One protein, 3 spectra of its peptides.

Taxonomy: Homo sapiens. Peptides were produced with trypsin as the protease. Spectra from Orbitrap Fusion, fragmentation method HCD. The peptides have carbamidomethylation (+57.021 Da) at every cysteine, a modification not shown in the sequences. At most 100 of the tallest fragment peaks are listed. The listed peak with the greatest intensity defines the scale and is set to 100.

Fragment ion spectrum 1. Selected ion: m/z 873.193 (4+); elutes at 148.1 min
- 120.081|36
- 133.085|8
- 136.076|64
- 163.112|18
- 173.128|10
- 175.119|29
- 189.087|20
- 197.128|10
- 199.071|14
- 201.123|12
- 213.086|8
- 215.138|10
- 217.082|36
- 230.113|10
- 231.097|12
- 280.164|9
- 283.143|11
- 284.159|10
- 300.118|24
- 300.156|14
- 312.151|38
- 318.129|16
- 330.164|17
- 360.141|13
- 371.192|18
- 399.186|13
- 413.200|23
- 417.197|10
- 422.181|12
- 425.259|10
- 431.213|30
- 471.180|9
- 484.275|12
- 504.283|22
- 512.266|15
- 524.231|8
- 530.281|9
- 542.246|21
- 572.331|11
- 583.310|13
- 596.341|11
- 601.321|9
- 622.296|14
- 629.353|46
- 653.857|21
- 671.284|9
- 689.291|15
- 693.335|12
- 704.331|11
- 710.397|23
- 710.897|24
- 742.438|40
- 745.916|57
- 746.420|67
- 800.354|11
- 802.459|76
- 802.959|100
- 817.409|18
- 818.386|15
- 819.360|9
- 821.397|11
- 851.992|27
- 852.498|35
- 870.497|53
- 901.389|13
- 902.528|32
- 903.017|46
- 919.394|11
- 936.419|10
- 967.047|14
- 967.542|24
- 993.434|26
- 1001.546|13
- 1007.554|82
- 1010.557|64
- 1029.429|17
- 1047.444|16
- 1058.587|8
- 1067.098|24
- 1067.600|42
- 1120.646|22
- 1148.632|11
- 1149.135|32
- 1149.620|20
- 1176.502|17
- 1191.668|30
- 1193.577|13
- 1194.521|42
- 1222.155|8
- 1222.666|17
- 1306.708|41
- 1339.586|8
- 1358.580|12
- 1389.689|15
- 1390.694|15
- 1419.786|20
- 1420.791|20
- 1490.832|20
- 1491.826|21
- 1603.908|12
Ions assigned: 120.081 [F immonium], 136.076 [Y immonium], 173.128 [int(IS-CO)], 175.119 [y1+], 189.087 [a2+], 197.128 [int(TL-H2O)], 199.071 [b2-H2O+], 201.123 [int(IS)], 213.086 [int(TE-H2O)], 215.138 [int(TL)], 217.082 [b2+], 230.113 [int(TQ)], 231.097 [int(TE)], 300.118 [int(SET-H2O)], 300.156 [int(AID)], 312.151 [b3-H2O+], 318.129 [int(SET)], 330.164 [b3+], 360.141 [int(TEE)], 371.192 [int(AIDA)], 413.200 [b4-H2O+], 417.197 [int(SETV)], 425.259 [y3+], 431.213 [b4+], 504.283 [y8++], 542.246 [b5-H2O+], 572.331 [y4+], 596.341 [y10++], 629.353 [y5+], 653.857 [y11++], 671.284 [b6-H2O+], 689.291 [b6+], 710.397 [y12++], 710.897 [y12++ M+1], 742.438 [y6+], 745.916 [y13++], 746.420 [y13++ M+1], 802.459 [y14++], 802.959 [y14++ M+1], 851.992 [y15++], 852.498 [y15++ M+1], 870.497 [y7+], 901.389 [b8-H2O+], 902.528 [y16++], 919.394 [b8+], 967.047 [y17++], 967.542 [y17++ M+1], 1001.546 [y18-H2O++], 1007.554 [y8+], 1010.557 [y18++], 1029.429 [b9-H2O+], 1047.444 [b9+], 1058.587 [y19-NH3++], 1067.098 [y19++], 1067.600 [y19++ M+1], 1120.646 [y9+], 1148.632 [y20++], 1176.502 [b10-H2O+], 1191.668 [y10+], 1194.521 [b10+], 1222.155 [y21++], 1222.666 [y21++ M+1], 1306.708 [y11+], 1339.586 [b11-H2O+], 1419.786 [y12+], 1420.791 [y12+ M+1], 1490.832 [y13+], 1491.826 [y13+ M+1], 1603.908 [y14+]
Ranking:
1) DTLTEEETQFYISETVLAIDAIHQLGFIHR - firm

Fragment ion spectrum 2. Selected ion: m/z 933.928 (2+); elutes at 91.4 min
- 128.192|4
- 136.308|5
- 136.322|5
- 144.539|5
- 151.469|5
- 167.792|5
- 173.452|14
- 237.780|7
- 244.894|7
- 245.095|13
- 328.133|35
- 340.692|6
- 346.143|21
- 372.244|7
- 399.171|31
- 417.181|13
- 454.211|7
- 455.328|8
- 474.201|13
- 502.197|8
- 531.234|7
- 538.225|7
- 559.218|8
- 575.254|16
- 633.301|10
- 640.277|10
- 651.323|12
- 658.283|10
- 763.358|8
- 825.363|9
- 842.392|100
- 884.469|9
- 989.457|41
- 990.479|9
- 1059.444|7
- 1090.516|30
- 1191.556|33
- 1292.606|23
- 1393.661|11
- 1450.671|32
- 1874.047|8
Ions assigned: 245.095 [b2+], 328.133 [b3-H2O+], 346.143 [b3+], 399.171 [b4-H2O+], 417.181 [b4+], 474.201 [b5+], 575.254 [b6+], 658.283 [b7-H2O+], 825.363 [y7-NH3+], 842.392 [y7+], 989.457 [y8+], 1090.516 [y9+], 1191.556 [y10+], 1292.606 [y11+], 1393.661 [y12+], 1450.671 [y13+]
Ranking:
1) (+42.01)-AMTAGTTTTFPMSNHTR - firm

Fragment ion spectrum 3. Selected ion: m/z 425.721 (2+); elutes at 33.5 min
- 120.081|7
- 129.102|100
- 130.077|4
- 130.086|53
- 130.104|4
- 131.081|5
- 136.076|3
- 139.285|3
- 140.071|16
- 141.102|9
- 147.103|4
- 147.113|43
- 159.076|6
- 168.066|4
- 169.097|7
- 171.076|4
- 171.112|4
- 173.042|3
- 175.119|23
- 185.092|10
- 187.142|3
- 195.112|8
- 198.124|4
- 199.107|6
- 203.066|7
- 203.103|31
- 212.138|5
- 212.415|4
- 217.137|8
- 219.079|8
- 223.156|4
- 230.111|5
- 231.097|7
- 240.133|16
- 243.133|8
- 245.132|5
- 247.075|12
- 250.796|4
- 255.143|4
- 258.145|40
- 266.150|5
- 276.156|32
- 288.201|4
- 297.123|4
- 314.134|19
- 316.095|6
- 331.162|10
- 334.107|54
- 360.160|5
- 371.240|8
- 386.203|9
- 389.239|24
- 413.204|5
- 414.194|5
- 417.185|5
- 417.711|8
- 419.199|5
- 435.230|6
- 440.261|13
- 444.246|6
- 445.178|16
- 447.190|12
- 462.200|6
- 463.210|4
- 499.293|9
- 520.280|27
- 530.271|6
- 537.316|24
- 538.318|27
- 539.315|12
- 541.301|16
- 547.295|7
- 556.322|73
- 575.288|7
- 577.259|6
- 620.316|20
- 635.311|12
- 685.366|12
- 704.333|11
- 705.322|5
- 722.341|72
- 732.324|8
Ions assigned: 129.102 [y1-H2O+], 130.086 [y1-NH3+], 130.104 [y1-H2O+ M+1], 147.113 [y1+], 198.124 [b2-H2O+], 199.107 [b2-NH3+], 258.145 [y2-H2O+], 276.156 [y2+], 314.134 [b3-NH3+], 316.095 [int(SDM-H2O)], 331.162 [b3+], 334.107 [int(SDM)], 360.160 [int(DML)], 389.239 [y3+], 445.178 [b4-NH3+], 447.190 [int(SDML)], 462.200 [b4+], 520.280 [y4+], 547.295 [a5+], 575.288 [b5+], 635.311 [y5+], 704.333 [b6+], 705.322 [y6-NH3+], 722.341 [y6+]
Ranking:
1) KSDMLEK - firm

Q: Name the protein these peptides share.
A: Serine/threonine-protein kinase 38-like (STK38L, Q9Y2H1).

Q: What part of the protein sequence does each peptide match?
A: AMTAGTTTTFPMSNHTR (2-18), KSDMLEK (123-129), DTLTEEETQFYISETVLAIDAIHQLGFIHR (183-212).

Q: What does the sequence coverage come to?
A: In residues: 54 of 464, or 12%.